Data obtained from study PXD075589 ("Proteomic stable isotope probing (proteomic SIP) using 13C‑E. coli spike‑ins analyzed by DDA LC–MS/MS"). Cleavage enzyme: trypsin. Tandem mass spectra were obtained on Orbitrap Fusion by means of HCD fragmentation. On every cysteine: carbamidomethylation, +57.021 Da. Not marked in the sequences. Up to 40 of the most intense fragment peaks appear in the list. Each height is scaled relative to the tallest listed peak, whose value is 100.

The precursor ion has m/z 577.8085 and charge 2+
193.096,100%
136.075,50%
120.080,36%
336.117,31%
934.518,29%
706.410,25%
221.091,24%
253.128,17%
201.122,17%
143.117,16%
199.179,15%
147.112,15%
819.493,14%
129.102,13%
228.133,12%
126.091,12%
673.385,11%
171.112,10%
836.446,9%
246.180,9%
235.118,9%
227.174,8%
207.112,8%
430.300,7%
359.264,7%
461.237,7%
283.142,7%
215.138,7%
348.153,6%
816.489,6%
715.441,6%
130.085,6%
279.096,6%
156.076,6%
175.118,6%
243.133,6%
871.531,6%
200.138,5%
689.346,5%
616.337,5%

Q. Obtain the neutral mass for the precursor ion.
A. Applying (m/z − 1.00728) × 2 yields 1153.602 Da.

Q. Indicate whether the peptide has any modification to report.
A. Nope.

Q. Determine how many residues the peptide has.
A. Peptide length = 10 residues.

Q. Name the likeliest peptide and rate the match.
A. GYDIEFALVK
Confidence: 0.99

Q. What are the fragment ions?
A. 193.096: a2, 136.075: Y immonium, 120.080: F immonium, 336.117: b3, 934.518: y8, 706.410: y6, 221.091: b2, 147.112: y1, 819.493: y7, 129.102: y1-H2O, 246.180: y2, 430.300: y4, 359.264: y3, 461.237: int IEFA, 215.138: int IE-CO, 348.153: int EFA, 130.085: y1-NH3, 279.096: int YD, 243.133: int IE

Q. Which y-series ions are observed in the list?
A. y1, y2, y3, y4, y6, y7 and y8.